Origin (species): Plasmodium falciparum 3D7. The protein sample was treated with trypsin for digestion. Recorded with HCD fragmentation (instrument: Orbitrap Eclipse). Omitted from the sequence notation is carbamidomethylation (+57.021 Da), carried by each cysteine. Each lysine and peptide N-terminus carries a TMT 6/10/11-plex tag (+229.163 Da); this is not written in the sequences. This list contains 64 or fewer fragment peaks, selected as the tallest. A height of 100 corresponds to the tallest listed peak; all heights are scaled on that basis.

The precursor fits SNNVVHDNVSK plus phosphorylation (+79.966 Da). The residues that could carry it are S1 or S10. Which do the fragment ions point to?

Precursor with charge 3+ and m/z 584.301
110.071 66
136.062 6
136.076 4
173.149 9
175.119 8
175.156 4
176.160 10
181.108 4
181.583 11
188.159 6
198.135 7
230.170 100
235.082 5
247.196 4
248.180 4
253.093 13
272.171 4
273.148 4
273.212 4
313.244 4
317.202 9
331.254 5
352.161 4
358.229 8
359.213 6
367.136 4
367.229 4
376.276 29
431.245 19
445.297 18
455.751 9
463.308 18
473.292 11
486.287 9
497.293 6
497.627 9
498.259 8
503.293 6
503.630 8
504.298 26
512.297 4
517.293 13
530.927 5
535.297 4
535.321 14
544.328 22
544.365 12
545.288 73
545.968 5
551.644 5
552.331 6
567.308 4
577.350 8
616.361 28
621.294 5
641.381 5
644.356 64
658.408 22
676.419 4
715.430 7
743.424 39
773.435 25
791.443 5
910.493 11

SNNVVHDNVS[Phospho]K, modified at S10. There is a fit between b3 at 545.288, b4 at 644.356 and b5 at 743.424 and S10, and none between b3 at 545.288, b4 at 644.356 and b5 at 743.424 and S1.

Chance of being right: 0.99
Ion assignments: 376.276: y1 | 317.202: b1 | 431.245: b2 | 545.288: b3 | 644.356: b4 | 743.424: b5 | 498.259: b7^2 | 445.297: y2-H3PO4 | 544.365: y3-H3PO4 | 658.408: y4-H3PO4 | 773.435: y5-H3PO4 | 910.493: y6-H3PO4 | 455.751: y6-H3PO4^2 | 517.293: a3 | 616.361: a4 | 715.430: a5 | 551.644: p-H3PO4^3 | 253.093: internal-HD | 352.161: internal-VHD | 367.136: internal-HDN | 110.071: imm. H | 230.170: whole tag